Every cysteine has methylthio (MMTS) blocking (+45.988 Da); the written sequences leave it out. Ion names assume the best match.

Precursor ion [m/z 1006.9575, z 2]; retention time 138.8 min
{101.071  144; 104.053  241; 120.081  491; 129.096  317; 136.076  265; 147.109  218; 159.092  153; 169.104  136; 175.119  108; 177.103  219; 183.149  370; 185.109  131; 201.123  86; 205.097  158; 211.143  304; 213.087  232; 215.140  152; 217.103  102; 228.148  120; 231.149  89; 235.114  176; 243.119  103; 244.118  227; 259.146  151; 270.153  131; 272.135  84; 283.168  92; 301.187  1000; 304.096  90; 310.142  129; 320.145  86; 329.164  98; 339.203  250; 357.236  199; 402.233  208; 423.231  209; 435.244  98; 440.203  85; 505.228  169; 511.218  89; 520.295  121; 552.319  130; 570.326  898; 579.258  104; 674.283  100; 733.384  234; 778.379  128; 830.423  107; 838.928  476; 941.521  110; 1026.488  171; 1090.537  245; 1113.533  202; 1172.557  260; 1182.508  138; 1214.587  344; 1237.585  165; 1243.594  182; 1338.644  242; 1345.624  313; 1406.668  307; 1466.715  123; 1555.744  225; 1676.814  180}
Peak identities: 301.187 (y3 +PGK), 402.233 (y4 +T), 570.326 (y6 +PA), 733.384 (y7 +Y), 1172.557 (y10 +FEY), 1243.594 (y11 +A), 1406.668 (y12 +Y), 205.097 (b2 +GF), 552.319 (y6-H2O), 177.103 (a2), 304.096 (int MDG), 511.218 (int YAFE), 104.053 (immonium M), 120.081 (immonium F), 136.076 (immonium Y)
Match: GFMDGVYAFEYYPATPGK
How sure: 0.90
Chemical formula: C96H129N19O27S
Mass error: -1.1 ppm
Share of listed intensity explained: 36%
Neutral mass: 2011.900 Da

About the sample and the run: Sample from Gallus gallus. Digestion was done with trypsin. The instrument in this experiment was Q Exactive.